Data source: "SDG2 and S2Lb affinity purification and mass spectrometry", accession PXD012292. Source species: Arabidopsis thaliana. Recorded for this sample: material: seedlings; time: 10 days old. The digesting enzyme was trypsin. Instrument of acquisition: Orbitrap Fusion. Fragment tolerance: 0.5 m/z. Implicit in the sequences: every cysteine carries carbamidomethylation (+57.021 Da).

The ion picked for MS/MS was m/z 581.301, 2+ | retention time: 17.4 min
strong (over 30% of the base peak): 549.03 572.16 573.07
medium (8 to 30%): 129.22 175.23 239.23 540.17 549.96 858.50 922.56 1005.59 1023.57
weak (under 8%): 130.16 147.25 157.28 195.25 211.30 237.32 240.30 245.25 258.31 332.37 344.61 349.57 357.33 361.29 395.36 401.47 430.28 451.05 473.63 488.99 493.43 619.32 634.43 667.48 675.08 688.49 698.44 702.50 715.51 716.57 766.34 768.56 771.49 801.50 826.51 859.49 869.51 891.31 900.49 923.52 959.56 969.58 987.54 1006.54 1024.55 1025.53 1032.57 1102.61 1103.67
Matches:
* RFSHCLVSR	confident, 99%
Modifications: only the fixed ones
Formula: C49H80N18O13S
Theoretical neutral mass: 1160.5873 Da
Intensity explained: 31%
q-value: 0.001
Precursor neutral mass: 1160.587 Da
Residues whose order the peaks leave open: none
Explained peaks: 129.22: a1, 175.23: y1, 245.25: y2-NH3, 361.29: y3, 572.16: prec-H2O 2+, 634.43: y5, 688.49: b5, 771.49: y6, 801.50: b6, 858.50: y7, 859.49: y7 isotope, 900.49: b7, 959.56: a8, 969.58: b8-H2O, 1005.59: y8, 1006.54: y8 isotope